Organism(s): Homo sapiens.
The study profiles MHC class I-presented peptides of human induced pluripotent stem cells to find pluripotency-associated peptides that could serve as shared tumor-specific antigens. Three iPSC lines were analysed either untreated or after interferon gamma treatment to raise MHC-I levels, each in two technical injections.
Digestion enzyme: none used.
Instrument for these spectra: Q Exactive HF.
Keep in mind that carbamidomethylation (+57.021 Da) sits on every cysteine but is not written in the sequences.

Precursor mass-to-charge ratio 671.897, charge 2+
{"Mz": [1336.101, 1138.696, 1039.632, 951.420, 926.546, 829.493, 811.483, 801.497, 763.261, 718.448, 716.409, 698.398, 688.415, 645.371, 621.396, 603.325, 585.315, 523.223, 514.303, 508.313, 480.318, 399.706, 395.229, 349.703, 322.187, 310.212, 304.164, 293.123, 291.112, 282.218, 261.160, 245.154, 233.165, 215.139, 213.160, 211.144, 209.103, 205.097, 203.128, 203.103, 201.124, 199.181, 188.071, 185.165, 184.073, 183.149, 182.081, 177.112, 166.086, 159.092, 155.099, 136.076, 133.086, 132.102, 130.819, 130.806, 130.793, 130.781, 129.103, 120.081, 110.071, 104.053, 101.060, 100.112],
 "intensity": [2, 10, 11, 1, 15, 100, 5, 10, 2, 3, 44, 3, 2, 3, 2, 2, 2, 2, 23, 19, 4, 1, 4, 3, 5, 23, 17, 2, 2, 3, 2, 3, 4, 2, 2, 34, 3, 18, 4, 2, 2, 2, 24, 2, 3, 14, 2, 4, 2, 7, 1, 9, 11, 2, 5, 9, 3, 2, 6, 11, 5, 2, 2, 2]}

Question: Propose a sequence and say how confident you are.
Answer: HALPPSLIPLVW
Conf.: 99%

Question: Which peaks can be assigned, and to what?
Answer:
y1: 205.097
y2: 304.164
y4: 514.303
b2: 209.103
b3: 322.187
b6: 603.325
b7: 716.409
b8: 829.493
b9: 926.546
b10: 1039.632
b11: 1138.696
b6-H2O: 585.315
b7-H2O: 698.398
b7-H2O++: 349.703
b8-H2O: 811.483
a7: 688.415
a8: 801.497
int. LP-CO: 183.149
int. LV-CO: 185.165
int. SL: 201.124
int. LP: 211.144
int. LV: 213.160
int. PLV: 310.212
int. LPPS: 395.229
int. PPSLI: 508.313
int. PSLIPL: 621.396
imm(H): 110.071
imm(W): 159.092